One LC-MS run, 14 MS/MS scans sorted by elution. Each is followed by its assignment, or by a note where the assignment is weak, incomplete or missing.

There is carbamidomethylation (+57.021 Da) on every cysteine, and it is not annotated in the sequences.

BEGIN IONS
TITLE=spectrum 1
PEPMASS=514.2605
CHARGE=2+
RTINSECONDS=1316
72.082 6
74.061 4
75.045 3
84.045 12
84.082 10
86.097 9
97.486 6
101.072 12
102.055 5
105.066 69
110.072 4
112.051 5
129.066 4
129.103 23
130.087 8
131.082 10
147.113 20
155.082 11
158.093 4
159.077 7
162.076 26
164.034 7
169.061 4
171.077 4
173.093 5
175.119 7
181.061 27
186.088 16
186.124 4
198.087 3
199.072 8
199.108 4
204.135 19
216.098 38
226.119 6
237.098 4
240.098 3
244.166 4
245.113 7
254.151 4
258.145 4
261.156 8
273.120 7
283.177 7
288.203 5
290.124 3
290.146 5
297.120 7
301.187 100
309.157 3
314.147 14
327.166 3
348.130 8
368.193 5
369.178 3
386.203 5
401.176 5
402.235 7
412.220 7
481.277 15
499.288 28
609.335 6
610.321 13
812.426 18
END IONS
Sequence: SQGQQPTPGK (0.90)
Elemental formula: C42H70N14O16
Calculated mass: 1026.5094 Da
Cleavages seen: 8 of 9
Observed mass: 1026.506 Da
Stretches of unproven order: S1-Q2
Peak labels: [(301.187, "y3"), (216.098, "b2"), (499.288, "y5"), (129.103, "y1-H2O"), (147.113, "y1"), (204.135, "y2"), (812.426, "y8"), (186.088, "int. QG"), (481.277, "y5-H2O"), (314.147, "int. QGQ"), (610.321, "y6-NH3"), (84.045, "imm. Q-NH3"), (101.072, "imm. Q"), (155.082, "int. PG"), (84.082, "imm. K-NH3"), (130.087, "y1-NH3"), (199.072, "b2-NH3"), (402.235, "y4"), (273.120, "b3"), (283.177, "y3-H2O"), (226.119, "int. QP"), (609.335, "y6-H2O"), (401.176, "b4"), (199.108, "int. PT"), (186.124, "y2-H2O"), (74.061, "imm. T"), (158.093, "int. QG-CO"), (198.087, "b2-H2O"), (309.157, "int. QPT-H2O"), (327.166, "int. QPT")]

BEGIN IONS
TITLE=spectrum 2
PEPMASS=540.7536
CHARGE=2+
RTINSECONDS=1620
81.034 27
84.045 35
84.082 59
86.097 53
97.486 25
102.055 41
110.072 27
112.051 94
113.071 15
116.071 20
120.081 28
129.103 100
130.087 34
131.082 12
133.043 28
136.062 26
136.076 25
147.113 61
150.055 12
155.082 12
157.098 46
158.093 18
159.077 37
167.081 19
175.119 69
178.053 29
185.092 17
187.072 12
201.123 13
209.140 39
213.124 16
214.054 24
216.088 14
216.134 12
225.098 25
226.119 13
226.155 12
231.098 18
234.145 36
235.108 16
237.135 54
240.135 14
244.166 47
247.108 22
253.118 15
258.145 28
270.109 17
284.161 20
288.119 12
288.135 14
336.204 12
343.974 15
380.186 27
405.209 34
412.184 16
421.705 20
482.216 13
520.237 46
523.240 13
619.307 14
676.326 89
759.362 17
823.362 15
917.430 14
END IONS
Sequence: VGTM(ox)GVDGNSK (0.99)
Elemental formula: C42H73N13O18S
Calculated mass: 1079.4917 Da
Cleavages seen: 8 of 10
Observed mass: 1079.493 Da
Stretches of unproven order: V1-G2, G8-N9
Peak labels: [(129.103, "a2"), (676.326, "y7"), (147.113, "y1"), (84.082, "imm. K-NH3"), (520.237, "y5"), (157.098, "b2"), (234.145, "y2"), (130.087, "y1-NH3"), (405.209, "y4"), (258.145, "b3"), (380.186, "y8-CH4SO++"), (759.362, "y8-CH4SO"), (412.184, "y8++"), (823.362, "y8"), (240.135, "b3-H2O"), (619.307, "y6"), (917.430, "y10-CH4SO"), (482.216, "y10-H2O++"), (216.134, "y2-H2O")]

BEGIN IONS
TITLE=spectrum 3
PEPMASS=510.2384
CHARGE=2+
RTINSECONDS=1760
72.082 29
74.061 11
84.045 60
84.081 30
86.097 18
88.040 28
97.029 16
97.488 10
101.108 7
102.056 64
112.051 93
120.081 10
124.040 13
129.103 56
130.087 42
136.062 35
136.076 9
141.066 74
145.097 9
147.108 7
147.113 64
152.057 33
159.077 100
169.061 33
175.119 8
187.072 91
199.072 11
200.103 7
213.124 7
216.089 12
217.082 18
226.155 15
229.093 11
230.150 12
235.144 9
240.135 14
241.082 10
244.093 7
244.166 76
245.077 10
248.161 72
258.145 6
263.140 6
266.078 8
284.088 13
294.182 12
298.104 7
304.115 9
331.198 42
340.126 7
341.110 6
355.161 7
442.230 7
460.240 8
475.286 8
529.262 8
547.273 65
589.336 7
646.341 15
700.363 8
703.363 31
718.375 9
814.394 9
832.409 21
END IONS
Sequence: EGDENNLTK (0.95)
Elemental formula: C40H66N12O19
Calculated mass: 1018.4567 Da
Cleavages seen: 6 of 8
Observed mass: 1018.462 Da
Stretches of unproven order: E1-G2, N6-L7
Peak labels: [(159.077, "a2"), (187.072, "b2"), (248.161, "y2"), (147.113, "y1"), (102.056, "a1"), (84.045, "imm. E-H2O"), (129.103, "y1-H2O"), (130.087, "y1-NH3"), (169.061, "b2-H2O"), (84.081, "imm. K-NH3"), (88.040, "imm. D"), (86.097, "imm. L/I"), (284.088, "b3-H2O"), (230.150, "y2-H2O"), (74.061, "imm. T"), (718.375, "y6"), (700.363, "y6-H2O"), (475.286, "y4"), (101.108, "imm. K"), (589.336, "y5")]

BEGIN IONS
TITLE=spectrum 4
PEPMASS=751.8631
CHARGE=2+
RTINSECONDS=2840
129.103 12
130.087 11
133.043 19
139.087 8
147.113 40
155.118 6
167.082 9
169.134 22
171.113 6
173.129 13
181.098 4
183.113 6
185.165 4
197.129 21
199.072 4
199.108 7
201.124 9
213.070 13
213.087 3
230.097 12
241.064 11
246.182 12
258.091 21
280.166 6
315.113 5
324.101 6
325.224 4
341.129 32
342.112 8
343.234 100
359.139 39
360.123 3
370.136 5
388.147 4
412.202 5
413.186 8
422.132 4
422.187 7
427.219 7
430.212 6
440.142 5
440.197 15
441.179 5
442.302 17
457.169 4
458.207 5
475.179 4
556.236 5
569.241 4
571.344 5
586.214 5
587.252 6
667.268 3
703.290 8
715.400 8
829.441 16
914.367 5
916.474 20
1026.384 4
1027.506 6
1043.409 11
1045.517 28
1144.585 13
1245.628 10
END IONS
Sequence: CPTVESNGSEVPVK (0.99)
Elemental formula: C62H103N17O24S
Calculated mass: 1501.7083 Da
Cleavages seen: 11 of 13
Observed mass: 1501.712 Da
Stretches of unproven order: C1-P2, G8-S9
Peak labels: [(343.234, "y3"), (147.113, "y1"), (359.139, "b3"), (341.129, "b3-H2O"), (1045.517, "y10"), (169.134, "int. VP-CO"), (258.091, "b2"), (197.129, "int. VP"), (916.474, "y9"), (133.043, "a1"), (442.302, "y4"), (829.441, "y8"), (440.197, "b4-H2O"), (173.129, "int. TV-CO"), (1144.585, "y11"), (230.097, "a2"), (246.182, "y2"), (129.103, "y1-H2O"), (130.087, "y1-NH3"), (1043.409, "b10-H2O"), (1245.628, "y12"), (201.124, "int. TV"), (715.400, "y7"), (427.219, "int. PTVE"), (199.108, "int. PT"), (430.212, "a4"), (587.252, "b5"), (171.113, "int. PT-CO"), (1027.506, "y10-H2O"), (183.113, "int. TV-H2O"), (458.207, "b4"), (571.344, "y5"), (914.367, "b9-H2O"), (181.098, "int. PT-H2O"), (388.147, "int. ESNG"), (325.224, "y3-H2O"), (569.241, "b5-H2O")]

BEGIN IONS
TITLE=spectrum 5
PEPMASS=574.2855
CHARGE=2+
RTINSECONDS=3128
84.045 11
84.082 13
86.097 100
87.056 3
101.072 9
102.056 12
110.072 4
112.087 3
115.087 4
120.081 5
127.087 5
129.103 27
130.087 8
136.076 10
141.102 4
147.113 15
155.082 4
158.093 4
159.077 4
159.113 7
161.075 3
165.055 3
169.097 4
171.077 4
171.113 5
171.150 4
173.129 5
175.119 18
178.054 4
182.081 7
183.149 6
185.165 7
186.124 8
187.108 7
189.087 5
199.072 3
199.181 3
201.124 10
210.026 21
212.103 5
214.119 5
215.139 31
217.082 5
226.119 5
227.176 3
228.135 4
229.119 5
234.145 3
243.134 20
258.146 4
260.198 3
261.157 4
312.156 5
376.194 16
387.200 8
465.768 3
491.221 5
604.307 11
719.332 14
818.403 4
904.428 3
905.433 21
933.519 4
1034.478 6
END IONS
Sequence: IESVDLDSNR (0.99)
Elemental formula: C46H78N14O20
Calculated mass: 1146.5517 Da
Cleavages seen: 8 of 9
Observed mass: 1146.556 Da
Stretches of unproven order: S8-N9
Peak labels: [(86.097, "imm. L/I"), (215.139, "a2"), (905.433, "y8"), (243.134, "b2"), (175.119, "y1"), (376.194, "y3"), (719.332, "y6"), (102.056, "imm. E"), (604.307, "y5"), (84.045, "imm. E-H2O"), (201.124, "int. DL-CO"), (159.113, "int. SV-CO"), (187.108, "int. SV"), (1034.478, "y9"), (189.087, "int. ES-CO"), (312.156, "b3-H2O"), (229.119, "int. DL"), (217.082, "int. ES"), (491.221, "y4"), (158.093, "y1-NH3"), (169.097, "int. SV-H2O"), (818.403, "y7"), (112.087, "imm. R-NH3"), (199.072, "int. ES-H2O"), (87.056, "imm. N")]

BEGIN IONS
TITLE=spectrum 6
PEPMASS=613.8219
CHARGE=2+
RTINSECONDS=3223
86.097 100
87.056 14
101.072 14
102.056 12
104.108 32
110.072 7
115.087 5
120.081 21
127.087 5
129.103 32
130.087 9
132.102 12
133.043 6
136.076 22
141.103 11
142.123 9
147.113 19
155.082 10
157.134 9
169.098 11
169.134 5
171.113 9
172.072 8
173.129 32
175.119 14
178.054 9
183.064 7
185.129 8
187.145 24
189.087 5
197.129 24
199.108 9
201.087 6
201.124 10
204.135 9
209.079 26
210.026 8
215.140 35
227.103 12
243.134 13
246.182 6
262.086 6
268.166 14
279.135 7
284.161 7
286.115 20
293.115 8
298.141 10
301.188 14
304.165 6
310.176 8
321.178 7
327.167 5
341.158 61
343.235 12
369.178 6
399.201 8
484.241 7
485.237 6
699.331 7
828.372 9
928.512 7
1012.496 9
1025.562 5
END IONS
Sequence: APEAAAAEAAAVGK (0.75)
Observed mass: 1225.629 Da
Peak labels: [(129.103, "y1-H2O"), (147.113, "y1"), (102.056, "imm. E"), (169.098, "b2"), (141.103, "a2"), (298.141, "b3"), (130.087, "y1-NH3"), (204.135, "y2"), (369.178, "b4")]

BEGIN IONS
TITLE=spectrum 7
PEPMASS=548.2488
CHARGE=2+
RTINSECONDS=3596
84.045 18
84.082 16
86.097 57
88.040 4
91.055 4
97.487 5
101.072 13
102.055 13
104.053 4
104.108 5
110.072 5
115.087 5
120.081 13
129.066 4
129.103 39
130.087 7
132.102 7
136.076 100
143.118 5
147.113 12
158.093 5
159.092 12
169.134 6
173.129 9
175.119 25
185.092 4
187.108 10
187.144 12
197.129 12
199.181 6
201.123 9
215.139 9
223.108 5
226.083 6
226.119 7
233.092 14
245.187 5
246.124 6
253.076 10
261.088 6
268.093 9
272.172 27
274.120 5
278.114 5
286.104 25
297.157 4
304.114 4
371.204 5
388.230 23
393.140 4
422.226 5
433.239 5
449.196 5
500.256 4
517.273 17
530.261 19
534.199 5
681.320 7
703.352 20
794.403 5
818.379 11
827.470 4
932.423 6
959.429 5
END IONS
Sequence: YNDWEGGVR (0.99)
Elemental formula: C48H66N14O16
Calculated mass: 1094.4781 Da
Cleavages seen: 6 of 8
Observed mass: 1094.483 Da
Stretches of unproven order: G6-V8
Peak labels: [(136.076, "imm. Y"), (175.119, "y1"), (388.230, "y4"), (703.352, "y6"), (84.045, "imm. E-H2O"), (517.273, "y5"), (102.055, "imm. E"), (159.092, "imm. W"), (818.379, "y7"), (932.423, "y8"), (261.088, "b2-NH3"), (278.114, "b2"), (371.204, "y4-NH3"), (158.093, "y1-NH3"), (88.040, "imm. D"), (393.140, "b3")]

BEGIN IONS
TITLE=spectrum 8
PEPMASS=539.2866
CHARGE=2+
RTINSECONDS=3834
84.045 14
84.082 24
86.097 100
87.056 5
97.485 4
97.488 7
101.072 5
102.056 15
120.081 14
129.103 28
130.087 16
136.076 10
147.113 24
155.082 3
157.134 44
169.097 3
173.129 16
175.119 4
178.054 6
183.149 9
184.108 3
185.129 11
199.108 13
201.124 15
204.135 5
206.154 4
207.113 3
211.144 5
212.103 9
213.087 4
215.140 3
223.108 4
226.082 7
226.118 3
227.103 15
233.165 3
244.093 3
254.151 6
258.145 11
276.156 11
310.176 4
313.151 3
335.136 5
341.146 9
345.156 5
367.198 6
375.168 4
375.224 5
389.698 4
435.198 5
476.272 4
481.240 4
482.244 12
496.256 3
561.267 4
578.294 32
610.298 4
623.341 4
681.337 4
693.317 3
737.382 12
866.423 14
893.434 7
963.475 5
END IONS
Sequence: none found
Observed mass: 1076.559 Da

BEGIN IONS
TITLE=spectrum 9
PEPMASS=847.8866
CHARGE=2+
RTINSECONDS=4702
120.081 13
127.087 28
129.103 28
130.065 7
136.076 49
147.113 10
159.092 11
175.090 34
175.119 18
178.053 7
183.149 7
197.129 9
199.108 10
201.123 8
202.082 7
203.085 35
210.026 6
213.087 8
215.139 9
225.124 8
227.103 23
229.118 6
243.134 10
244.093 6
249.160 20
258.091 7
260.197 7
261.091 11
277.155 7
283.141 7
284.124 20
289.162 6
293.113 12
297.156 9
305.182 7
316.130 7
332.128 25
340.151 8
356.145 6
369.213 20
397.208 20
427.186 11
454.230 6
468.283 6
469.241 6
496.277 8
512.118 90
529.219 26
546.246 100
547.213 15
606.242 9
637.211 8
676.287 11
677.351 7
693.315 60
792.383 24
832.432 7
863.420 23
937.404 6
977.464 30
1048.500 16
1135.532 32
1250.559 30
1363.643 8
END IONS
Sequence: AMELDSANAVFPCNR (0.99)
Elemental formula: C70H111N21O24S2
Calculated mass: 1693.7552 Da
Cleavages seen: 12 of 14
Observed mass: 1693.759 Da
Stretches of unproven order: A1-M2, P12-C13
Peak labels: [(546.246, "y4"), (693.315, "y5"), (203.085, "b2"), (175.090, "a2"), (1135.532, "y10"), (977.464, "y8"), (1250.559, "y11"), (529.219, "y4-NH3"), (332.128, "b3"), (792.383, "y6"), (863.420, "y7"), (175.119, "y1"), (1048.500, "y9"), (120.081, "imm. F"), (261.091, "int. ME"), (676.287, "y5-NH3"), (243.134, "int. EL"), (215.139, "int. EL-CO"), (225.124, "int. EL-H2O"), (201.123, "int. LD-CO"), (1363.643, "y12"), (258.091, "int. PC"), (229.118, "int. LD"), (289.162, "y2")]

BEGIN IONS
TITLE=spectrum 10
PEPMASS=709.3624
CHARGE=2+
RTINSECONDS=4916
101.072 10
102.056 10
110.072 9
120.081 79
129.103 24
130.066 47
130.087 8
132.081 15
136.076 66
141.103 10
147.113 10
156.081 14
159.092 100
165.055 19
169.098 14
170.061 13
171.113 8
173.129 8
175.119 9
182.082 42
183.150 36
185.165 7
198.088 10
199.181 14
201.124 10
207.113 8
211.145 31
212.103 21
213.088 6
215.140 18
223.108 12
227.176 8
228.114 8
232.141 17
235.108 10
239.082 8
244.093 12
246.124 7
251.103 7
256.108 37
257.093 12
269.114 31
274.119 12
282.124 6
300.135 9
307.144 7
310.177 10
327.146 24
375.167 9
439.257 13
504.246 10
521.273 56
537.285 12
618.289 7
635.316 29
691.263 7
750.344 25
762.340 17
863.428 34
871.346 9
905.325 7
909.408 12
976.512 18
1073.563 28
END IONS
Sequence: WSAPLIDNPNYK (0.99)
Elemental formula: C66H96N16O19
Calculated mass: 1416.7038 Da
Cleavages seen: 9 of 11
Observed mass: 1416.710 Da
Stretches of unproven order: W1-S2, P9-N10
Peak labels: [(159.092, "imm. W"), (136.076, "imm. Y"), (521.273, "y4"), (256.108, "b2-H2O"), (183.150, "int. PL-CO"), (863.428, "y7"), (211.145, "int. PL"), (635.316, "y5"), (1073.563, "y9"), (750.344, "y6"), (327.146, "b3-H2O"), (129.103, "y1-H2O"), (212.103, "int. NP"), (976.512, "y8"), (199.181, "int. LI-CO"), (169.098, "int. AP"), (439.257, "int. PLID"), (274.119, "b2"), (537.285, "y9++"), (147.113, "y1"), (504.246, "y4-NH3"), (310.177, "y2"), (141.103, "int. AP-CO"), (375.167, "int. PNY"), (130.087, "y1-NH3"), (227.176, "int. LI"), (618.289, "y5-NH3"), (246.124, "a2")]

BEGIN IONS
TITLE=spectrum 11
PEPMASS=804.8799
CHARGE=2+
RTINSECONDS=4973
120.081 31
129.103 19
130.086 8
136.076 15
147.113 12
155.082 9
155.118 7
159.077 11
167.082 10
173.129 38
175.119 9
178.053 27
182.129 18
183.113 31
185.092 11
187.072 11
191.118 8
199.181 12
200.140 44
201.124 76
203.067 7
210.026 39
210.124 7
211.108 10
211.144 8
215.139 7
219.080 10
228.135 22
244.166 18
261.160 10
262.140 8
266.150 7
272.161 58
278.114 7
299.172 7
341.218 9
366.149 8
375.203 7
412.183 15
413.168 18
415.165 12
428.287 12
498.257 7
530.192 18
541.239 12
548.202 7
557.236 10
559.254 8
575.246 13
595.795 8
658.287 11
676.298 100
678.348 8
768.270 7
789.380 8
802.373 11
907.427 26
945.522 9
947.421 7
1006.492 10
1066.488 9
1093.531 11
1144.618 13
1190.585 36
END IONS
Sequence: QVSDIYNIPGMEDK (0.90)
Elemental formula: C69H109N17O25S
Calculated mass: 1607.7501 Da
Cleavages seen: 6 of 13
Observed mass: 1607.745 Da
Stretches of unproven order: Q1-V2, S3-I5, Y6-N7, P9-E12
Peak labels: [(676.298, "y6"), (200.140, "a2"), (228.135, "b2"), (129.103, "y1-H2O"), (413.168, "b4-NH3"), (530.192, "int. PGMED"), (136.076, "imm. Y"), (412.183, "b4-H2O"), (415.165, "int. PGME"), (147.113, "y1"), (802.373, "b7-H2O"), (658.287, "y6-H2O"), (211.108, "b2-NH3"), (1066.488, "y9"), (789.380, "y7"), (262.140, "y2"), (130.086, "y1-NH3"), (210.124, "b2-H2O")]

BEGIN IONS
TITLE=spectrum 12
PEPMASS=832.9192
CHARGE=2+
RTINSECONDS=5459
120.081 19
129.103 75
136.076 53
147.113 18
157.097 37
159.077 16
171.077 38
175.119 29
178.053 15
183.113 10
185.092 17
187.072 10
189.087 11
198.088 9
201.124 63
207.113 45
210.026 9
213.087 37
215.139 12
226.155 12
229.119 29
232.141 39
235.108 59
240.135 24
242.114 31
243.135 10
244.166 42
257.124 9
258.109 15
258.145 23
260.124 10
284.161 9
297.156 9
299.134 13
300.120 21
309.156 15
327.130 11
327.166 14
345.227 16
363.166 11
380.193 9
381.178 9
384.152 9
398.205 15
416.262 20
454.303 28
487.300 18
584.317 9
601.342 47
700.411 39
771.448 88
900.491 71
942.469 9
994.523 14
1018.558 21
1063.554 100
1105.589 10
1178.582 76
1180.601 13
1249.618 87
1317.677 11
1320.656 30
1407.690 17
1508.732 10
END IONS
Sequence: GVTSAADYEAVNAAIGR (0.99)
Elemental formula: C70H113N21O26
Calculated mass: 1663.8166 Da
Cleavages seen: 15 of 16
Observed mass: 1663.824 Da
Stretches of unproven order: G1-V2
Peak labels: [(1063.554, "y10"), (771.448, "y8"), (1249.618, "y12"), (1178.582, "y11"), (129.103, "a2"), (900.491, "y9"), (201.124, "int. VT"), (136.076, "imm. Y"), (601.342, "y6"), (232.141, "y2"), (700.411, "y7"), (171.077, "int. TS-H2O"), (157.097, "b2"), (242.114, "int. TSA-H2O"), (1320.656, "y13"), (175.119, "y1"), (240.135, "b3-H2O"), (258.145, "b3"), (416.262, "y4"), (487.300, "y5"), (1407.690, "y14"), (159.077, "int. SA"), (345.227, "y3"), (258.109, "int. AAD"), (398.205, "b5-H2O"), (327.166, "b4-H2O"), (189.087, "int. TS"), (187.072, "int. AD"), (183.113, "int. VT-H2O"), (1508.732, "y15"), (260.124, "int. TSA"), (257.124, "int. NAA"), (584.317, "y6-NH3")]

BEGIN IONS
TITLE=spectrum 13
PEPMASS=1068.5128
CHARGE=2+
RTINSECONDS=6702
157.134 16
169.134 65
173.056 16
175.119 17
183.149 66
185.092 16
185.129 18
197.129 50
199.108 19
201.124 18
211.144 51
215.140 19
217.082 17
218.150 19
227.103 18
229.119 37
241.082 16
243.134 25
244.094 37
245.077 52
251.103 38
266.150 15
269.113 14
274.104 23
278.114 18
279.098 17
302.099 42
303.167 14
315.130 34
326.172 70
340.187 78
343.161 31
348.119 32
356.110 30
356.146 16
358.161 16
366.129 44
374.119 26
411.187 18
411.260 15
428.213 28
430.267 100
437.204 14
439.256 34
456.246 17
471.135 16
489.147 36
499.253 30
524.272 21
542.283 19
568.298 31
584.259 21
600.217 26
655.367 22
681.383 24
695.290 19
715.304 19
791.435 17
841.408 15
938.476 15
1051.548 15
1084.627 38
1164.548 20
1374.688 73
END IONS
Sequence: YSDAPVEPLDEEMLSELAK (0.90)
Elemental formula: C93H146N20O35S
Calculated mass: 2134.9980 Da
Cleavages seen: 6 of 18
Observed mass: 2135.011 Da
Stretches of unproven order: Y1-S2, A4-E7, P8-L9, D10-E12, M13-L17, A18-K19
Peak labels: [(1374.688, "y12"), (366.129, "b3"), (251.103, "b2"), (348.119, "b3-H2O"), (1164.548, "y10"), (218.150, "y2"), (201.124, "y2-NH3"), (791.435, "y7")]

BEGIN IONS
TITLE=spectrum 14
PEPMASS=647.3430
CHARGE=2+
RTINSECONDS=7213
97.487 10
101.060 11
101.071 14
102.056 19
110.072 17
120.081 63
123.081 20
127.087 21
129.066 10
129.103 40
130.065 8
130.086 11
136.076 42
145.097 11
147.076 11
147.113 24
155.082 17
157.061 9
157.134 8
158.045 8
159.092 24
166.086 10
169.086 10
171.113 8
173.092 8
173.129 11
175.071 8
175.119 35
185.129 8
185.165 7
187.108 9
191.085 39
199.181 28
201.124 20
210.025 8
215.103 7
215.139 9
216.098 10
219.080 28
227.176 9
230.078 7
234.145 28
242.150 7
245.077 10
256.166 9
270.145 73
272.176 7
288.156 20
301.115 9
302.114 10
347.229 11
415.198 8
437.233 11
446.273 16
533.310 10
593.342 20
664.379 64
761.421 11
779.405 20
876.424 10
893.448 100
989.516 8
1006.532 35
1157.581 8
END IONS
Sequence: no reliable match
Observed mass: 1292.671 Da

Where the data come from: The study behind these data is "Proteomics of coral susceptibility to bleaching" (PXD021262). Sample conditions: organism: Montipora capitata; material: coral tissue and skeletal matrix. The peptides result from digestion with trypsin. Measured on Q Exactive (HCD).